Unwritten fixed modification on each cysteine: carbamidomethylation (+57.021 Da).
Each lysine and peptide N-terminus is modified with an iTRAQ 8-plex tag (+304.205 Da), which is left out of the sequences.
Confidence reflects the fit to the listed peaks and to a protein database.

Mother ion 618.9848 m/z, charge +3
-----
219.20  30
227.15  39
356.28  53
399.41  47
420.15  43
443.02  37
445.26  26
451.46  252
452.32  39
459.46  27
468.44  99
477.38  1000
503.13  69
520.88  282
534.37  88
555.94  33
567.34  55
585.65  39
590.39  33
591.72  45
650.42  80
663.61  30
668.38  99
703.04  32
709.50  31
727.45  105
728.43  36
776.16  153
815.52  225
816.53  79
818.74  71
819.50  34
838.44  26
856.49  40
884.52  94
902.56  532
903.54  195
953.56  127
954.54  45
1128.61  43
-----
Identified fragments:
ion	m/z
b1	420.15
y1	451.46
y1 isotope	452.32
y5-H2O 2+	468.44
y5 2+	477.38
y6 2+	520.88
b7-H2O 2+	555.94
b2	567.34
b3-H2O	650.42
b3	668.38
b9 2+	703.04
y3	727.45
y3 isotope	728.43
b4	815.52
b4 isotope	816.53
y4-H2O	838.44
y4	856.49
b5-H2O	884.52
b5	902.56
b5 isotope	903.54
y5	953.56
y5 isotope	954.54
b7	1128.61
Call: DFTFSPEEM[Oxidation]K (confidence 99%)
Modified residues: oxidation on M9
Precursor mass error: -0.3 ppm
Share of listed intensity explained: 81%
Measured neutral mass: 1853.933 Da
Specificity: one end was not made by the enzyme
Residues the ladder does not order: E8-M9

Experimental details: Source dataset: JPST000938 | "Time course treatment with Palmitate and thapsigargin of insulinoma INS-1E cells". In terms of species, the sample is from Rattus rattus. Sample conditions: material: INS-1E insulinoma cells; strain: INS-1E. Proteolysis was carried out with trypsin. Measured on LTQ Orbitrap Velos (CID). Low-resolution MS/MS; allow 0.5 m/z on fragment masses.